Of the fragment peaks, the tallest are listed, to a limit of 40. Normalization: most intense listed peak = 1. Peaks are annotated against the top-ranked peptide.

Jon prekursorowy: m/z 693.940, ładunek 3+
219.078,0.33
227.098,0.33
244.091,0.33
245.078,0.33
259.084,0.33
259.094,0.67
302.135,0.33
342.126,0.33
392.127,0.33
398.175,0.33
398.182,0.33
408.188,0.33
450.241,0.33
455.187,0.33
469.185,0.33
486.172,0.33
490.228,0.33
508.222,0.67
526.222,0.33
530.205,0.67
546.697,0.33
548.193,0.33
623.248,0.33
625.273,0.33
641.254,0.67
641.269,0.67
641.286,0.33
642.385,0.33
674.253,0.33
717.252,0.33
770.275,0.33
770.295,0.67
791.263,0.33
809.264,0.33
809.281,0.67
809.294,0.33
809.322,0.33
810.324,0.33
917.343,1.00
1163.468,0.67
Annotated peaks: 392.127 y3 +DEE | 917.343 y10 | 219.078 b2 +M(ox)A | 809.281 b8 | 259.094 y2-H2O | 791.263 b8-H2O | 244.091 int(GGE) | 455.187 int(PGGGEG)
Suggested sequence: M(ox)ASEGAMDPEGAPGGGEGADEE
Probability: 35%
Not ruled out: MASEGAM(ox)DPEGAPGGGEGADEE [25%]; anything else [40%]
The fragments leave the site open.

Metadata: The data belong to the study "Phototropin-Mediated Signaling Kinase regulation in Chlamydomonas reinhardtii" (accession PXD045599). This sample is of Chlamydomonas reinhardtii origin. Phosphoproteomics of Chlamydomonas reinhardtii wild type and phototropin mutant cells to find kinases in the phototropin signaling pathway. Cells were dark acclimated and then exposed to blue light. Digestion protease: trypsin. The experiment used TripleTOF 5600 as its mass spectrometer.